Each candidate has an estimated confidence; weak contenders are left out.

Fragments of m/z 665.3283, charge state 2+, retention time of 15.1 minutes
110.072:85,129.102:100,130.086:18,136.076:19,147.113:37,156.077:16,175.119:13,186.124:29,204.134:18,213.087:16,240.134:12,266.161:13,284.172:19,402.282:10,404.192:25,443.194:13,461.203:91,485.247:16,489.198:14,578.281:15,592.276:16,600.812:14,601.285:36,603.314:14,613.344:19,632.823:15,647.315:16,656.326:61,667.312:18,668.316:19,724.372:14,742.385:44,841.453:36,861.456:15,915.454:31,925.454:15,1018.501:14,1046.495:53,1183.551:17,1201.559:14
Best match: IN(-nh3)DYVEKGSHGK - 0.70; alternatively ETASLRQEMHK - 0.10; alternatively something unlisted - 0.20
More than one peptide fits the precursor and some of the fragments.
Observed mass: 1328.642 Da
Fragment annotation, assuming the first:
Imm-H 110.072
y1-H2O+ 129.102
y1-NH3+ 130.086
Imm-Y 136.076
y1+ 147.113
y2-H2O+ 186.124
y2+ 204.134
a4+ 461.203
y5+ 485.247
b4+ 489.198
b11++ 592.276
y6+ 613.344
precursor-H2O++ 656.326
y7-H2O+ 724.372
y7+ 742.385
y8+ 841.453

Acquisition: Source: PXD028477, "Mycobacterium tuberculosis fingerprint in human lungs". The study's record names Homo sapiens and Mycobacterium tuberculosis H37Rv. Recorded for this sample: material: exhaled breath condensate; extract: total protein, trypsin digest. Digestion was done with trypsin. Data were collected on Q Exactive HF-X.